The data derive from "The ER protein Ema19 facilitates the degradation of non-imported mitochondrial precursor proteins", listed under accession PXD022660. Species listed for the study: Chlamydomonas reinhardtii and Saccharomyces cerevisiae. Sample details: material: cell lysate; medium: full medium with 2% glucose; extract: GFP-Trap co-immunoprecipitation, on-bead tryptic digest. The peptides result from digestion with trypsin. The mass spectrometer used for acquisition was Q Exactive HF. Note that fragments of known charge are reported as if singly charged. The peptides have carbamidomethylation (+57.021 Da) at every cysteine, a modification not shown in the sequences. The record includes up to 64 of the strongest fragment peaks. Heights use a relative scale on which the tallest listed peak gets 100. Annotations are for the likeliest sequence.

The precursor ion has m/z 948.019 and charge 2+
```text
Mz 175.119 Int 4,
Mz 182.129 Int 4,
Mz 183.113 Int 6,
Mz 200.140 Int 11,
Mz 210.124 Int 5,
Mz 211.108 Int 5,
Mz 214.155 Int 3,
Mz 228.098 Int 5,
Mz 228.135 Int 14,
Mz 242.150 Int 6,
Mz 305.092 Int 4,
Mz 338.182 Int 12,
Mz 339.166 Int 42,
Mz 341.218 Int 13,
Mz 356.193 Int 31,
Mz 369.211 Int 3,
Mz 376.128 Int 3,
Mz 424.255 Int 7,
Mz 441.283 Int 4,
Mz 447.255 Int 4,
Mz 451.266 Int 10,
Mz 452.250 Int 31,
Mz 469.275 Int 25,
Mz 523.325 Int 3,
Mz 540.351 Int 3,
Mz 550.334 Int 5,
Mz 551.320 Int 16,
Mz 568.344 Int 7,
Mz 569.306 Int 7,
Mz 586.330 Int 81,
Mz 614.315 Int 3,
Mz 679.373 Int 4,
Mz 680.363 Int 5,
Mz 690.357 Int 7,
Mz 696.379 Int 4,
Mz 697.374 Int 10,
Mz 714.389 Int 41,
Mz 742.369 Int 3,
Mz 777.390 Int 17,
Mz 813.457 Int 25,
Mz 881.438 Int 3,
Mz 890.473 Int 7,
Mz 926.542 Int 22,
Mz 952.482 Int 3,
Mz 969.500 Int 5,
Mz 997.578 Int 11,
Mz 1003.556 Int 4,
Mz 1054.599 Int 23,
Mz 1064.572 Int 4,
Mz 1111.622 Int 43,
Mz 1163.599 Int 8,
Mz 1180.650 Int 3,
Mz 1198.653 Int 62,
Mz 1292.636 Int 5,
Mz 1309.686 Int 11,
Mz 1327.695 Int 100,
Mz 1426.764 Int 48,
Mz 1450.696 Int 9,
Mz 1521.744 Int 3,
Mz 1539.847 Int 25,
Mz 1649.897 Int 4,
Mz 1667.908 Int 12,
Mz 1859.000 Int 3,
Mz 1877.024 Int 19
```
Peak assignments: no assignments
Proposed peptide: no confident match
Measured neutral mass: 1894.023 Da